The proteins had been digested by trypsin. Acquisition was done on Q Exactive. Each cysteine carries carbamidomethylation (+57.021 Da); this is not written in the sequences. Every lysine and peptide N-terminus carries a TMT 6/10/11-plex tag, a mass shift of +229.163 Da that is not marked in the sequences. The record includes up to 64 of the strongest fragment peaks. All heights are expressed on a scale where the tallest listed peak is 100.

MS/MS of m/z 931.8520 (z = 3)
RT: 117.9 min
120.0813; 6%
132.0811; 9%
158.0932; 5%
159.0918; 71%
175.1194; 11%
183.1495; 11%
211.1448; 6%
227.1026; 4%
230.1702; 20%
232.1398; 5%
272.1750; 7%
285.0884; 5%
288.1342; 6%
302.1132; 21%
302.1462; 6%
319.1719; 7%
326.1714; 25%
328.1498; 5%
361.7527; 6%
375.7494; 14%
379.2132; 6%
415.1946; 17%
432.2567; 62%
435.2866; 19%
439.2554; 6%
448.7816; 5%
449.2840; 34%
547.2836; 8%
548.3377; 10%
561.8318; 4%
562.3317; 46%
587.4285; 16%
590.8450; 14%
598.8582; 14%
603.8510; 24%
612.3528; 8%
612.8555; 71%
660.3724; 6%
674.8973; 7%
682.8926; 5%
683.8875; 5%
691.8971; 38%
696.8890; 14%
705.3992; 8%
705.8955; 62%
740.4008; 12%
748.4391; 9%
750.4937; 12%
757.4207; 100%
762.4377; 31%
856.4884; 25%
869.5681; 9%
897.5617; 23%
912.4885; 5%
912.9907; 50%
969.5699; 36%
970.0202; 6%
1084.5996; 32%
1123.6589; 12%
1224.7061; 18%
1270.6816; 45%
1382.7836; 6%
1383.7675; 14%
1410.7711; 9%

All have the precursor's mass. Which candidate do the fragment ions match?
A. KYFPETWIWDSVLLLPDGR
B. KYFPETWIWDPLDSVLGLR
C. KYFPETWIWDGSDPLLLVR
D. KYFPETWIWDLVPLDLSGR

It's D: KYFPETWIWDLVPLDLSGR. A count of matched b and y ions gives 19 for A, 18 for B, 18 for C and 26 for D.

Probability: 0.99
Fragment matches:
- 175.1194: y1
- 232.1398: y2
- 319.1719: y3
- 432.2567: y4
- 547.2836: y5
- 660.3724: y6
- 757.4207: y7
- 379.2132: y7²⁺
- 856.4884: y8
- 969.5699: y9
- 1084.5996: y10
- 1270.6816: y11
- 1383.7675: y12
- 587.4285: b1
- 750.4937: b2
- 375.7494: b2²⁺
- 897.5617: b3
- 449.2840: b3²⁺
- 1123.6589: b5
- 562.3317: b5²⁺
- 1224.7061: b6
- 612.8555: b6²⁺
- 1410.7711: b7
- 705.8955: b7²⁺
- 762.4377: b8²⁺
- 912.9907: b10²⁺
- 158.0932: y1-NH3
- 302.1462: y3-NH3
- 740.4008: y7-NH3
- 603.8510: b6-H2O²⁺
- 696.8890: b7-H2O²⁺
- 869.5681: a3
- 1382.7836: a7
- 183.1495: internal PL-CO
- 211.1448: internal PL
- 227.1026: internal PE
- 288.1342: internal TW
- 302.1132: internal WD
- 326.1714: internal PLD
- 328.1498: internal PET
- 415.1946: internal IWD
- 439.2554: internal PLDL
- 120.0813: F immonium
- 159.0918: W immonium
- 230.1702: intact tag